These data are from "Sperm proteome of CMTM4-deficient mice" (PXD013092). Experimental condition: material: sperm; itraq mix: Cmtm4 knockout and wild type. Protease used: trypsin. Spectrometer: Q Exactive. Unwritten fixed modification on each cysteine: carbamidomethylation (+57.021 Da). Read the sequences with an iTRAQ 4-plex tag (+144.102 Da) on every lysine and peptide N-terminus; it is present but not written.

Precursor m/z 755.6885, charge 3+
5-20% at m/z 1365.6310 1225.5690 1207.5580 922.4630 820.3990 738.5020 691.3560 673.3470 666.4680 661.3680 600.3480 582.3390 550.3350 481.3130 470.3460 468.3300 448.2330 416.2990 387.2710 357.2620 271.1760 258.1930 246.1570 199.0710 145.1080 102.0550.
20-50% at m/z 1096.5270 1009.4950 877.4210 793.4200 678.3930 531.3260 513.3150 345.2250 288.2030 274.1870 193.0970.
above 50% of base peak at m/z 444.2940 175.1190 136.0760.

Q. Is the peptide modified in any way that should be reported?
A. No, none to report.

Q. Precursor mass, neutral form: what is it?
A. Result 2264.044 Da; calc: (m/z − 1.00728) × 3.

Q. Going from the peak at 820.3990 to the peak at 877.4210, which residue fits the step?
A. The two peaks differ by 57.0220; this matches glycine (G), residue mass 57.0215.

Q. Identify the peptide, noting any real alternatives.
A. TVVSCEGYESSEDQYVLR
Assignment confidence: 99%

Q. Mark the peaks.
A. 175.1190 y1; 288.2030 y2; 387.2710 y3; 550.3350 y4; 678.3930 y5; 793.4200 y6; 922.4630 y7; 1009.4950 y8; 1096.5270 y9; 1225.5690 y10; 246.1570 b1; 345.2250 b2; 444.2940 b3; 531.3260 b4; 691.3560 b5; 820.3990 b6; 877.4210 b7; 271.1760 y2-NH3; 661.3680 y5-NH3; 1207.5580 y10-H2O; 513.3150 b4-H2O; 673.3470 b5-H2O; 416.2990 a3; 102.0550 imm(E); 136.0760 imm(Y); 145.1080 whole tag

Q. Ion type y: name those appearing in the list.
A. y1, y2, y3, y4, y5, y6, y7, y8, y9 and y10.

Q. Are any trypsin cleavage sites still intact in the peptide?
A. Zero missed sites.